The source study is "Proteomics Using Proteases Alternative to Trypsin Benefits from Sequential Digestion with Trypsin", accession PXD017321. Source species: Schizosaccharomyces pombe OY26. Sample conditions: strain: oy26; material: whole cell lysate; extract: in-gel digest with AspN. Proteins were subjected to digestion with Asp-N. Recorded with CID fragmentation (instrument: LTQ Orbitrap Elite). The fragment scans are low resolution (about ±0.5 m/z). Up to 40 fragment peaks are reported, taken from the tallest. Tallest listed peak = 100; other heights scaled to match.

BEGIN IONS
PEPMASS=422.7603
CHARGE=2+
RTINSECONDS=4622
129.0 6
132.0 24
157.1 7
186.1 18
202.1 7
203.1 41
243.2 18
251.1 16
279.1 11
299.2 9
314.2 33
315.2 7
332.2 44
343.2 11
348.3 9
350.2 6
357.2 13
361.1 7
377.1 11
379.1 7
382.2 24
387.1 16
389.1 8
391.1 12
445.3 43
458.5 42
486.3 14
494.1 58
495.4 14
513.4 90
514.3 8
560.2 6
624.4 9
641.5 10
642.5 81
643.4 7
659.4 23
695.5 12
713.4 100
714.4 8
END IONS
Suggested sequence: GKTLLEAI
Posterior probability: 99%
Elemental formula: C38H69N9O12; Precursor error: -0.6 ppm; Bond coverage: 5 of 7; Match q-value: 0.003; Observed mass: 843.506 Da
Fragment matches:
y1	132.0
y2	203.1
y3	332.2
y4	445.3
y6	659.4
b2	186.1
b5	513.4
b6	642.5
b7	713.4
b7++	357.2
y3-H2O	314.2
b4-H2O	382.2
b5-H2O	495.4
b6-H2O	624.4
b7-H2O	695.5
b5 iso1	514.3
b6 iso1	643.4
b7 iso1	714.4